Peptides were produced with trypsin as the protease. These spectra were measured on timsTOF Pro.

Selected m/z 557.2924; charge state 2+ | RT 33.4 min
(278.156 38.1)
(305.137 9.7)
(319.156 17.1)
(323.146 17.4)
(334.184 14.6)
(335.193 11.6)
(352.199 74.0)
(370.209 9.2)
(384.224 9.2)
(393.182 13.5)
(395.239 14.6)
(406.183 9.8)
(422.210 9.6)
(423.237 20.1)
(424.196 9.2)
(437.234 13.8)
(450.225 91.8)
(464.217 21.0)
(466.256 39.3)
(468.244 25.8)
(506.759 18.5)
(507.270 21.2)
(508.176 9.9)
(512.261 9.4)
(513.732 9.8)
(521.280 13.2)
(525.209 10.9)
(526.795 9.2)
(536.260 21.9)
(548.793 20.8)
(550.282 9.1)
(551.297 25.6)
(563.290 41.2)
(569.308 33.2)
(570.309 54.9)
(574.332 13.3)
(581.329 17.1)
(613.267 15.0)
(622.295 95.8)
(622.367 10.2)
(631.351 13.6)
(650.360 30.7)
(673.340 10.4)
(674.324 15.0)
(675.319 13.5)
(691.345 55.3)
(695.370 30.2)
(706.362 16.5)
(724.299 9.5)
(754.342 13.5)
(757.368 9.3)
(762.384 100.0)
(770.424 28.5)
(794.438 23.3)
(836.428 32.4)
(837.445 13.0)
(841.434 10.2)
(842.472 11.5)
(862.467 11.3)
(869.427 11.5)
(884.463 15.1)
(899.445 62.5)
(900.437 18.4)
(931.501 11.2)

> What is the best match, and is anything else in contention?
TLHAQVADMK
Confidence: 0.99
Next best: nothing close

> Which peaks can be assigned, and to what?
- 278.16: y2
- 393.18: y3
- 464.22: y4
- 563.29: y5
- 691.35: y6
- 762.38: y7
- 899.45: y8
- 450.23: y8^2
- 352.20: b3
- 423.24: b4
- 551.30: b5
- 650.36: b6
- 836.43: b8
- 673.34: y6-H2O
- 674.32: y6-NH3
- 334.18: b3-H2O
- 395.24: a4
- 622.37: a6
- 370.21: AQVA internal

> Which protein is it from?
Myosin-9 (MYH9, P35579), residues 1361 to 1370.